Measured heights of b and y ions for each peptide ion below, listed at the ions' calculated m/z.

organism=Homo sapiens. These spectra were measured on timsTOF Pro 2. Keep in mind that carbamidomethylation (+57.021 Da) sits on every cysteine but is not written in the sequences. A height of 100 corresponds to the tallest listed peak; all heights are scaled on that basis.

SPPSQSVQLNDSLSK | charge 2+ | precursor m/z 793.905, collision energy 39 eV
584.267 = 100 = b6 | 434.261 = 74 = y4 | 1003.542 = 69 = y9 | 282.145 = 68 = b3 | 549.288 = 63 = y5 | 1305.664 = 61 = y12 | 904.473 = 54 = y8 | 811.394 = 51 = b8
1402.717 = 46 = y13 | 369.177 = 45 = b4 | 1090.574 = 44 = y10 | 1218.632 = 44 = y11 | 497.235 = 43 = b5 | 776.415 = 43 = y7 | 1240.580 = 40 = b12 | 924.479 = 38 = b9
683.336 = 30 = b7 | 663.331 = 5 = y6

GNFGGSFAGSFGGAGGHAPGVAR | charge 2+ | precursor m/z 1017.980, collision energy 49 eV
499.299 = 100 = y5 | 570.336 = 87 = y6 | 892.475 = 65 = y10 | 821.438 = 56 = y9 | 246.156 = 48 = y2 | 1006.518 = 41 = y12 | 1536.661 = 41 = b18 | 707.395 = 40 = y7
1368.677 = 38 = y16 | 319.140 = 36 = b3 | 882.374 = 35 = b10 | 433.183 = 34 = b5 | 738.321 = 34 = b8 | 402.246 = 34 = y4 | 949.496 = 32 = y11 | 795.342 = 28 = b9
1240.618 = 27 = y14 | 1214.522 = 26 = b14 | 764.416 = 24 = y8 | 667.283 = 23 = b7 | 1153.586 = 20 = y13 | 520.215 = 15 = b6 | 1297.640 = 14 = y15

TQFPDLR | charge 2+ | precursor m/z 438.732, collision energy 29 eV
500.283 = 100 = y4 | 647.351 = 81 = y5 | 403.230 = 67 = y3 | 288.203 = 42 = y2 | 230.114 = 34 = b2 | 702.346 = 24 = b6 | 775.410 = 17 = y6

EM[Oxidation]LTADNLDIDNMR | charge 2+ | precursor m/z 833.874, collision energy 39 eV
306.159 = 100 = y2 | 763.340 = 89 = y6 | 648.313 = 75 = y5 | 491.217 = 71 = b4 | 1277.579 = 70 = y11 | 535.229 = 70 = y4 | 390.169 = 51 = b3 | 1176.531 = 48 = y10
876.424 = 44 = y7 | 1390.663 = 44 = y12 | 420.202 = 43 = y3 | 990.467 = 42 = y8 | 677.281 = 24 = b6 | 277.085 = 17 = b2

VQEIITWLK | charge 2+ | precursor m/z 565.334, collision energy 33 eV
773.492 = 100 = y6 | 660.408 = 98 = y5 | 902.535 = 91 = y7 | 547.324 = 67 = y4 | 1030.593 = 60 = y8 | 446.276 = 56 = y3 | 228.134 = 29 = b2 | 583.345 = 21 = b5
470.261 = 19 = b4 | 357.177 = 19 = b3 | 870.472 = 18 = b7 | 260.197 = 14 = y2 | 684.393 = 10 = b6

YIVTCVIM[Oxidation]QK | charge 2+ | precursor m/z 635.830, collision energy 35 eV
895.438 = 100 = y7 | 535.291 = 58 = y4 | 277.155 = 46 = b2 | 637.301 = 45 = b5 | 994.506 = 42 = y8 | 634.359 = 42 = y5 | 376.223 = 35 = b3 | 996.489 = 34 = b8
477.271 = 32 = b4 | 422.207 = 31 = y3 | 275.171 = 30 = y2 | 794.390 = 26 = y6 | 1107.590 = 21 = y9

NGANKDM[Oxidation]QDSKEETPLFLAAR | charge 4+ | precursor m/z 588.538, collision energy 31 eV
577.346 = 100 = y5 | 430.277 = 45 = y4 | 317.193 = 43 = y3 | 667.786 = 35 = b12²⁺ | 1146.615 = 23 = y10 | 887.899 = 22 = b16²⁺ | 394.245 = 19 = y7²⁺ | 738.888 = 19 = y13²⁺
732.307 = 19 = b13²⁺ | 875.368 = 18 = b8 | 637.859 = 18 = y11²⁺ | 787.482 = 16 = y7 | 357.152 = 15 = b4 | 1053.494 = 15 = b19²⁺ | 1334.564 = 15 = b12 | 888.530 = 14 = y8
243.109 = 13 = b3 | 747.309 = 12 = b7 | 782.831 = 11 = b14²⁺ | 690.430 = 11 = y6 | 485.247 = 11 = b5 | 1077.427 = 11 = b10 | 990.395 = 11 = b9 | 600.274 = 10 = b6
1205.521 = 6 = b11 | 961.433 = 4 = b17²⁺ | 876.435 = 2 = y15²⁺

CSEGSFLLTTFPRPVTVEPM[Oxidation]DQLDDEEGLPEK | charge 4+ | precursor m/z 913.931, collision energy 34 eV
801.399 = 100 = y7 | 486.292 = 97 = y4 | 543.314 = 88 = y5 | 1144.537 = 88 = y10 | 1031.453 = 88 = y9 | 816.359 = 68 = y14²⁺ | 373.208 = 67 = y3 | 1011.504 = 59 = b18²⁺
672.356 = 57 = y6 | 1133.548 = 53 = b20²⁺ | 916.426 = 48 = y8 | 1243.566 = 44 = b11 | 1387.622 = 33 = y12

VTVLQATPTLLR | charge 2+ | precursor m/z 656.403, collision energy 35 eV
700.435 = 100 = y6 | 599.388 = 89 = y5 | 899.531 = 83 = y8 | 401.287 = 71 = y3 | 300.192 = 67 = b3 | 771.472 = 61 = y7 | 1012.615 = 46 = y9 | 541.334 = 45 = b5
612.372 = 42 = b6 | 502.335 = 36 = y4 | 713.419 = 23 = b7 | 1111.683 = 11 = y10

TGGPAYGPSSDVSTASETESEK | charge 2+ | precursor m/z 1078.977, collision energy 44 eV
547.251 = 100 = b6 | 384.188 = 77 = b5 | 809.352 = 74 = y7 | 880.389 = 72 = y8 | 1553.681 = 69 = y15 | 722.320 = 66 = y6 | 604.273 = 66 = b7 | 1167.538 = 61 = y11
1176.517 = 53 = b13 | 1089.485 = 35 = b12 | 990.416 = 29 = b11 | 1610.703 = 26 = y16

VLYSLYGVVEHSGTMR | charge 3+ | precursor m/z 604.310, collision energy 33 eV
799.885 = 100 = y14²⁺ | 551.261 = 71 = y5 | 688.320 = 67 = y6 | 718.354 = 59 = y13²⁺ | 674.838 = 53 = y12²⁺ | 536.764 = 45 = y10²⁺ | 817.362 = 44 = y7 | 618.296 = 41 = y11²⁺
458.719 = 40 = y8²⁺ | 856.427 = 40 = y15²⁺ | 1072.520 = 39 = y10 | 306.159 = 34 = y2 | 463.255 = 32 = b4 | 916.431 = 30 = y8 | 464.229 = 29 = y4 | 576.339 = 29 = b5
1235.584 = 26 = y11 | 753.385 = 23 = b14²⁺ | 1015.499 = 15 = y9 | 1348.668 = 9 = y12

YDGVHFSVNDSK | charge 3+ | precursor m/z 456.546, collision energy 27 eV
602.783 = 100 = y11²⁺ | 649.315 = 65 = y6 | 467.225 = 58 = y8²⁺ | 336.119 = 49 = b3 | 349.172 = 43 = y3 | 796.384 = 42 = y7 | 360.161 = 41 = b6²⁺ | 545.270 = 34 = y10²⁺
234.145 = 32 = y2 | 463.215 = 32 = y4 | 806.347 = 27 = b7 | 510.233 = 27 = b9²⁺ | 933.442 = 20 = y8 | 562.283 = 17 = y5

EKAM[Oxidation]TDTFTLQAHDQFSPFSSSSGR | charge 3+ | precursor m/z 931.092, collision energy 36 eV
719.821 = 100 = y13²⁺ | 803.364 = 49 = b14²⁺ | 824.390 = 48 = y8 | 926.435 = 47 = y17²⁺ | 1108.006 = 44 = y20²⁺ | 258.145 = 44 = b2 | 692.292 = 43 = b6 | 329.182 = 41 = b3
1232.048 = 38 = y22²⁺ | 793.340 = 34 = b7 | 875.911 = 33 = y16²⁺ | 999.969 = 29 = y18²⁺ | 727.337 = 28 = y7 | 476.217 = 28 = b4 | 1186.549 = 27 = y11 | 911.422 = 25 = y9
1267.566 = 25 = y23²⁺ | 577.265 = 25 = b5 | 755.339 = 6 = y14²⁺

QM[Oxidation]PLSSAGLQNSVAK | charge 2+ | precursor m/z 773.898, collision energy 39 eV
276.101 = 100 = b2 | 486.238 = 86 = b4 | 887.495 = 67 = y9 | 1174.643 = 59 = y12 | 1271.695 = 54 = y13 | 646.352 = 51 = y6 | 974.527 = 49 = y10 | 759.436 = 45 = y7